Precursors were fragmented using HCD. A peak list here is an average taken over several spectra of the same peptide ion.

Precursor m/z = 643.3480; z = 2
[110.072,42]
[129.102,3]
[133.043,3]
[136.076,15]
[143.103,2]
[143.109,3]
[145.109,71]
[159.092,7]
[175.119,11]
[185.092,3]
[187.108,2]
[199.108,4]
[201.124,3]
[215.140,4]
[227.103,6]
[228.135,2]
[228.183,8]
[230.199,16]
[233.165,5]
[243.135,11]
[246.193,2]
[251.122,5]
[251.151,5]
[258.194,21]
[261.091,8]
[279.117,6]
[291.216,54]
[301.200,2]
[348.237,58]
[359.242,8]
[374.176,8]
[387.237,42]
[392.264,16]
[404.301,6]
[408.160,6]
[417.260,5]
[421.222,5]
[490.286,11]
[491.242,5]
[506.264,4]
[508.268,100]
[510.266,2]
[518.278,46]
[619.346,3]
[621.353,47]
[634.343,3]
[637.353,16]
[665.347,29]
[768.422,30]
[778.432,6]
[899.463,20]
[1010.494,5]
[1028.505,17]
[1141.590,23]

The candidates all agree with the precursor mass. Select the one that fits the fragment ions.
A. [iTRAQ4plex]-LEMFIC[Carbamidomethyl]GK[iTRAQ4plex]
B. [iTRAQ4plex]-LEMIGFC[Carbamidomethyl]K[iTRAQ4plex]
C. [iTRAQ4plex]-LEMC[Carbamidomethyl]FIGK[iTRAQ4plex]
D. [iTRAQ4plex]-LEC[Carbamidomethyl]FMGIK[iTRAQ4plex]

Candidate A: [iTRAQ4plex]-LEMFIC[Carbamidomethyl]GK[iTRAQ4plex]. In terms of matched b and y ions, the counts are 12 for A, 7 for B, 8 for C and 6 for D.

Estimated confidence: firm
Fragment annotation:
133.043 → C(cam) immonium
145.109 → cleaved tag
230.199 → a1
251.122 → internal MF-CO
258.194 → b1
261.091 → internal EM
279.117 → internal MF
291.216 → y1
348.237 → y2
359.242 → a2
387.237 → b2
408.160 → internal EMF
490.286 → a3
491.242 → y3-NH3
508.268 → y3
518.278 → b3
621.353 → y4
634.343 → prec-H2O++
637.353 → a4
665.347 → b4
768.422 → y5
778.432 → b5
899.463 → y6
1010.494 → y7-H2O
1028.505 → y7